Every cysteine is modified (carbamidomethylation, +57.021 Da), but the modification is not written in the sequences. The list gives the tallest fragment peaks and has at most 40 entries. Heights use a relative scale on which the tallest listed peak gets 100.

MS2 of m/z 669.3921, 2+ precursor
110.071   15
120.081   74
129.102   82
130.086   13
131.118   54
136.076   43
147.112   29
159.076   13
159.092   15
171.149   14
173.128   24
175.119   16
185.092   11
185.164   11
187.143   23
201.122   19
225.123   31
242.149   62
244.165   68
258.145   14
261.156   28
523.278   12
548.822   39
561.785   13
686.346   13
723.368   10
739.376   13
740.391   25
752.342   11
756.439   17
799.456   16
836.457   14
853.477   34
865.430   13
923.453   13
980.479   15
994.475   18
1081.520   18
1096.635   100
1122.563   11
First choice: IQPSLNSQLIPK (0.90)
Calculated monoisotopic mass: 1336.7715 Da | Precursor mass error: -1.3 ppm | Explained intensity: 43% | Bond coverage: 4 of 11 | Protein match: Protein kinase domain-containing protein (100117808, A0A7M7M2H8) | Organism: Nasonia vitripennis | Observed mass: 1336.770 Da | Residues the ladder does not order: I1-Q2, P3-S7, Q8-I10
Identified fragments: {"y1-H2O+": 129.102, "y1-NH3+": 130.086, "y1+": 147.112, "b2-NH3+": 225.123, "b2+": 242.149, "y2+": 244.165, "y10++": 548.822, "b7-NH3+": 723.368, "b7+": 740.391, "y10+": 1096.635}

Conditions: The sample comes from Nasonia vitripennis. Proteins were subjected to digestion with trypsin. What were the spectra measured on? Q Exactive HF.